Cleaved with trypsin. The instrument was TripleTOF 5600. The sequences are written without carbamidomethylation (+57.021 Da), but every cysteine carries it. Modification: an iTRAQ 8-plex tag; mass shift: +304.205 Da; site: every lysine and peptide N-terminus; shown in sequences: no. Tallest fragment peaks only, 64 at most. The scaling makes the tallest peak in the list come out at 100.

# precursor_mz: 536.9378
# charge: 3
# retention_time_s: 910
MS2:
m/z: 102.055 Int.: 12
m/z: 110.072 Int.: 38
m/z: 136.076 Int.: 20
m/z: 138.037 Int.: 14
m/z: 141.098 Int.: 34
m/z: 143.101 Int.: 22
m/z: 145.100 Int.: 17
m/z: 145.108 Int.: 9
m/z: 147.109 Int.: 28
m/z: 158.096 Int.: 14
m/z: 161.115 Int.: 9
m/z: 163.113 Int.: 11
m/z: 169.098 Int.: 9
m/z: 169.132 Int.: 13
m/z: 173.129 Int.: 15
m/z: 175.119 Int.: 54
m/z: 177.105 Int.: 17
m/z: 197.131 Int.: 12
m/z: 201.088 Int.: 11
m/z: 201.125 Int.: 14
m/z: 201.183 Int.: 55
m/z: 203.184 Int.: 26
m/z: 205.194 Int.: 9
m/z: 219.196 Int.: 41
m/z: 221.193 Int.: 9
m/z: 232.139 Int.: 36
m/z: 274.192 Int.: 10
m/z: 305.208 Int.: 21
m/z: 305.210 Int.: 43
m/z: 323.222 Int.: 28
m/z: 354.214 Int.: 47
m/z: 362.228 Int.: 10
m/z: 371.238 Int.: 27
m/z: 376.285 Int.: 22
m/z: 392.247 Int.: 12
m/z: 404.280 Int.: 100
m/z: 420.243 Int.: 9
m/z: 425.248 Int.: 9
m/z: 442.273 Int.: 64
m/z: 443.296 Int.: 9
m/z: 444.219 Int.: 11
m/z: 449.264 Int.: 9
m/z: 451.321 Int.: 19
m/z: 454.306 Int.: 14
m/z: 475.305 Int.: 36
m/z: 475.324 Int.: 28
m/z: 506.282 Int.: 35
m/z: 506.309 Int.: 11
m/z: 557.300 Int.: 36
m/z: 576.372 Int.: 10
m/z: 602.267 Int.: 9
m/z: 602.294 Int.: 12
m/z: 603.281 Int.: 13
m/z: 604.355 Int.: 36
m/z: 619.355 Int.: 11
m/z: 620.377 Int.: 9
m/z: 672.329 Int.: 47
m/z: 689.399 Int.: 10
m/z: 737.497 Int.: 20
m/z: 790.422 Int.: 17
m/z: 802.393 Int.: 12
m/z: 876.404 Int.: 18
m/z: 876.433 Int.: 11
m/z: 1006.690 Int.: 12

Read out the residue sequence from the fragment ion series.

The precursor m/z of 536.9378 at charge 3+ translates to a neutral mass of 1607.792 Da.

y-ion series, C-terminus onward, starting at 19.018 (water plus a proton):
y1 175.119: +156.101 = R
y2 274.192: +99.073 = V
y3 371.238: +97.046 = P
y4 442.273: +71.035 = A
y5 557.300: +115.027 = D
y6 672.329: +115.029 = D
y8 876.433: +204.104 = maybe F + G; order not shown
Mass difference, last y ion to MH+: 732.37 = unidentified residues

b-ion ladder, read starting at the N-terminus, from a single proton (1.007):
b1 404.280: +403.273 = V with the terminal +304.21
b2 475.324: +71.044 = A
b3 604.355: +129.031 = E
b(n) 790.422: +186.067 = maybe W, or A + D, or E + G; order not shown

Across the two ladders, b 604.355 to the complement of y 876.433: 129.02 = E
Across the two ladders, b 790.422 to the complement of y 876.433: 57.05 = G
Across the two ladders, b 790.422 to the complement of y 672.329: 147.06 = F

VAEEGFDDAPVR, calculated mass 1607.810 Da, is the peptide that was matched.

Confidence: 99%
Fragment matches: 175.119 (y1); 274.192 (y2); 371.238 (y3); 442.273 (y4); 557.300 (y5); 672.329 (y6); 876.433 (y8); 603.281 (y11++); 404.280 (b1); 475.324 (b2); 604.355 (b3); 790.422 (b5); 354.214 (y3-NH3); 425.248 (y4-NH3); 376.285 (a1); 576.372 (a3); 102.055 (imm(E)); 305.210 (tag ion)